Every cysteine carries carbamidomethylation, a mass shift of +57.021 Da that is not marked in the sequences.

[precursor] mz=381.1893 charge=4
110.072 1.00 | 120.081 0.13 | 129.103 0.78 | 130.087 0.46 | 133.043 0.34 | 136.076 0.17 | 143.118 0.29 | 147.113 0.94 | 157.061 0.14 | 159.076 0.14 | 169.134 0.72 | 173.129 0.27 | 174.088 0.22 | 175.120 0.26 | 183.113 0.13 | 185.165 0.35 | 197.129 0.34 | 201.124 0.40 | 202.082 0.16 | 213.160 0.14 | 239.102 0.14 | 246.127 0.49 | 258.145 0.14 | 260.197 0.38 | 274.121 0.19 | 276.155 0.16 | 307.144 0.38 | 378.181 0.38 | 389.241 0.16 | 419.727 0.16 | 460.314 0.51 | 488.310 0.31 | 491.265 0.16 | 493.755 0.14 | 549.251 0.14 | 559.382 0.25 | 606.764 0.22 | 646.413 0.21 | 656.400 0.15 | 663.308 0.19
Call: PVIDCHTAHIACK
Confidence in the match: 0.50
Could also be: PVLDCHTAHIACK (0.50)
These differ only by I and L, which have the same mass.
Precursor neutral mass: 1520.728 Da
Peak labels (first sequence):
110.072 1.00 [H immonium] | 120.081 0.13 [n/a] | 129.103 0.78 [y1-H2O] | 130.087 0.46 [y1-NH3] | 133.043 0.34 [C(cam) immonium] | 136.076 0.17 [n/a] | 143.118 0.29 [n/a] | 147.113 0.94 [y1] | 157.061 0.14 [n/a] | 159.076 0.14 [n/a] | 169.134 0.72 [a2] | 173.129 0.27 [n/a] | 174.088 0.22 [n/a] | 175.120 0.26 [n/a] | 183.113 0.13 [n/a] | 185.165 0.35 [VI-CO internal] | 197.129 0.34 [b2] | 201.124 0.40 [n/a] | 202.082 0.16 [n/a] | 213.160 0.14 [VI internal] | 239.102 0.14 [n/a] | 246.127 0.49 [n/a] | 258.145 0.14 [n/a] | 260.197 0.38 [n/a] | 274.121 0.19 [n/a] | 276.155 0.16 [n/a] | 307.144 0.38 [y2] | 378.181 0.38 [y3] | 389.241 0.16 [n/a] | 419.727 0.16 [n/a] | 460.314 0.51 [n/a] | 488.310 0.31 [n/a] | 491.265 0.16 [y4] | 493.755 0.14 [n/a] | 549.251 0.14 [y9^2] | 559.382 0.25 [n/a] | 606.764 0.22 [y10^2] | 646.413 0.21 [n/a] | 656.400 0.15 [n/a] | 663.308 0.19 [y11^2]

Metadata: Derived from Homo sapiens. The sample: material: cell line; strain: TOV112D. Fragmentation | HCD.